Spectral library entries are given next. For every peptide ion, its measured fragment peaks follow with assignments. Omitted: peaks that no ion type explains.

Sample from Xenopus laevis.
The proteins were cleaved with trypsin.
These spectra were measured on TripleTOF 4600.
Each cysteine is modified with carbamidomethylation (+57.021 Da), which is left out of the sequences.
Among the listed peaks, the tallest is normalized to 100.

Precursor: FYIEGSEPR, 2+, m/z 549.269
217.0805/10 int(SE); 272.1719/33 y2; 283.1460/46 a2; 311.1382/30 b2; 424.2212/10 b3
545.2665/58 y5; 674.3123/65 y6; 787.3948/100 y7; 950.4619/26 y8
Est. probability: 99%